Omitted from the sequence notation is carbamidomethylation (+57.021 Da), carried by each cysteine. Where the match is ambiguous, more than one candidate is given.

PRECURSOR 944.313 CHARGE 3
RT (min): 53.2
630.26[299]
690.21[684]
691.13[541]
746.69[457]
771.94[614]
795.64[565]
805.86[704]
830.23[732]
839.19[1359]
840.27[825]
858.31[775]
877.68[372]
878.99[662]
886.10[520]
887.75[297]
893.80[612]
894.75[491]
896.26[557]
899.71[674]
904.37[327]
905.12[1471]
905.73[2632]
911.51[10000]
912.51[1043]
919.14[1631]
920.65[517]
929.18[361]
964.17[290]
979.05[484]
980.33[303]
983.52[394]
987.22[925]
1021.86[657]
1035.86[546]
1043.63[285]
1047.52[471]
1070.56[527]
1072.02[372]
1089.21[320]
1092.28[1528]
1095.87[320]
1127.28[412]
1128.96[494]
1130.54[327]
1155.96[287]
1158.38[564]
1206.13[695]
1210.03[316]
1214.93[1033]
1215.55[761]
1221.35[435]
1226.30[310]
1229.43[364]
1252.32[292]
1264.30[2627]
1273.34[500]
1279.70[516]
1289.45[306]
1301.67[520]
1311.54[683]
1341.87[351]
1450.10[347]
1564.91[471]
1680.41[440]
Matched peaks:
y13²⁺ 839.19
y15²⁺ 987.22
b5 630.26
b7 858.31
b13 1680.41
b19²⁺ 1214.93
b20²⁺ 1264.30
y17-H2O²⁺ 1092.28
b17-H3PO4²⁺ 1021.86
p-H3PO4³⁺ 911.51
What it could be:
1. YFGFDDLS[+79.9663]ES[+79.9663]EDDDDDDCQVER - probable, 90%
PTMs: phosphorylation on S8 and phosphorylation on S10
Calculated mass: 2829.9150 Da
Bonds covered: 6 of 21
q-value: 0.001
Source protein: Wings apart-like protein homolog (Wapl, Q65Z40)
Location: 461-482
Species: Mus musculus
Observed mass: 2829.917 Da
Residues whose order the peaks leave open: Y1-D5, D6-L7, S8-E9, S10-D13, D14-Q19, E21-R22

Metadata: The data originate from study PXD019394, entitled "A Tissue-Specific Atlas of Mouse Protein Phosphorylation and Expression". Organism of origin: Mus musculus. Part of a tissue atlas of mouse protein expression and phosphorylation across nine tissues. These runs hold brain protein expression profiled by GeLC-MS, with 12 gel slices, and testis phosphoproteome profiled by SCX fractionation and IMAC enrichment, with 12 fractions each injected twice. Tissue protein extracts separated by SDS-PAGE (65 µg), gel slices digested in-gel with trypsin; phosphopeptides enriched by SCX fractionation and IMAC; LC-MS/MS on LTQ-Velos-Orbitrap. Sample details: run type: fraction series; material: testis; extract: phosphopeptides, SCX-IMAC enrichment; fraction: 2. Digestion was done with trypsin. Ion dissociation was performed by CID. Low-resolution MS/MS; allow 0.5 m/z on fragment masses.